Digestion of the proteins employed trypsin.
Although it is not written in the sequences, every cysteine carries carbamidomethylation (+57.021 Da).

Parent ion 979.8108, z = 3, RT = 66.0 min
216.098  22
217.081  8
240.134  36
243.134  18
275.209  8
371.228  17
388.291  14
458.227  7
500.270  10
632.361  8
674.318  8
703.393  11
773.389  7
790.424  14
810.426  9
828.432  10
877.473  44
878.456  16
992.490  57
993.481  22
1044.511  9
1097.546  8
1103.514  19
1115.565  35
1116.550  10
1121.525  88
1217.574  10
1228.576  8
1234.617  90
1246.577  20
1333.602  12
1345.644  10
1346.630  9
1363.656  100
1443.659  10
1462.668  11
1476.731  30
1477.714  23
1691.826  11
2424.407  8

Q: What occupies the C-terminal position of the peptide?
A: Lysine (K).

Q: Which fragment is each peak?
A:
- 275.209: y2+ +KK
- 388.291: y3+ +L
- 632.361: y5+ +ED
- 703.393: y6+ +A
- 790.424: y7+ +S
- 877.473: y8+ +S
- 992.490: y9+ +D
- 1121.525: y10+ +E
- 1234.617: y11+ +I
- 1363.656: y12+ +E
- 1476.731: y13+ +L
- 1691.826: y15+ +SQ
- 371.228: b3+ +EKI
- 500.270: b4+ +E
- 828.432: b7+ +QSL
- 1044.511: b9+ +SE
- 1115.565: b10+ +A
- 1246.577: b11+ +M
- 773.389: y7-NH3+
- 1103.514: y10-H2O+
- 1217.574: y11-NH3+
- 1345.644: y12-H2O+
- 1346.630: y12-NH3+
- 240.134: b2-H2O+
- 810.426: b7-H2O+
- 1097.546: b10-H2O+
- 1228.576: b11-H2O+
- 1443.659: b13-H2O+
- 216.098: internal-QS
- 217.081: internal-SE
- 243.134: internal-IE

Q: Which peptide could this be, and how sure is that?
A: EKIEQSLSEAMSQLEIEDSSAEDLKK, very strong, 99%

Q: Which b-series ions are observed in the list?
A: b3, b4, b7, b9, b10 and b11.

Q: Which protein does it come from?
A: non-chaperonin molecular chaperone ATPase (SMACR_04972, A0A8S8ZGD3), residues 658 to 683.

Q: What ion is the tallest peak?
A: Ion y12+ is the peak at m/z 1363.656: the last 12 residues (EIEDSSAEDLKK), charge 1+.